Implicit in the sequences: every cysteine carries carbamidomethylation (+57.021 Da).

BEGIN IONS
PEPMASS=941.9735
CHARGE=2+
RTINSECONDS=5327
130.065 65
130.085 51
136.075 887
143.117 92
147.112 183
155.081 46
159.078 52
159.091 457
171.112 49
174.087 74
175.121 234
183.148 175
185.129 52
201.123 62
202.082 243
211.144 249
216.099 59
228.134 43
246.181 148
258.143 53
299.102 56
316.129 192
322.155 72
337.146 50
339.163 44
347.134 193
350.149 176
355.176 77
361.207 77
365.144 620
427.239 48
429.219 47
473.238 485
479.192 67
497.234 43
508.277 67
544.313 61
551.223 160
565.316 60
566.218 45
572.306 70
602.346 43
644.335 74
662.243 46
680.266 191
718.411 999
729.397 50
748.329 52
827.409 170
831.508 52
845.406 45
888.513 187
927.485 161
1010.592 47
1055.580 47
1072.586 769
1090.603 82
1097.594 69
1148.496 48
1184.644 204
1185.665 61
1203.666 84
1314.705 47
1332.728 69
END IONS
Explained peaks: y1-NH3 = 130.085 | immonium Y = 136.075 | GL-CO internal = 143.117 | y1 = 147.112 | immonium W = 159.091 | GL internal = 171.112 | a2 = 174.087 | LP-CO internal = 183.148 | b2 = 202.082 | LP internal = 211.144 | y2 = 246.181 | WE internal = 316.129 | YW-CO internal = 322.155 | a3 = 337.146 | b3-H2O = 347.134 | YW internal = 350.149 | y3 = 361.207 | b3 = 365.144 | PLFD internal = 473.238 | YWE internal = 479.192 | y4 = 508.277 | b4 = 551.223 | PLFDV internal = 572.306 | y10++ = 602.346 | b5 = 680.266 | y6 = 718.411 | y8 = 888.513 | y9-H2O = 1072.586 | b9-NH3 = 1148.496 | y10-H2O = 1185.665 | y10 = 1203.666 | y11-H2O = 1314.705 | y11 = 1332.728
Candidates: {"NSYWELW(ox)GLPLFDVK": "75%"}

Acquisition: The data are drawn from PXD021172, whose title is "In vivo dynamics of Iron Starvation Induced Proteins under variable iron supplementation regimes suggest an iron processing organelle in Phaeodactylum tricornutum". Biological source: Phaeodactylum tricornutum. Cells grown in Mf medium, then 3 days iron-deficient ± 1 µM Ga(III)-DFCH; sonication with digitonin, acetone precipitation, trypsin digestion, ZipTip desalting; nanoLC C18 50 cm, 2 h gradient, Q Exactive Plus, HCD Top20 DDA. The sample: material: cells. enzyme=trypsin. The mass spectrometer was Q Exactive Plus.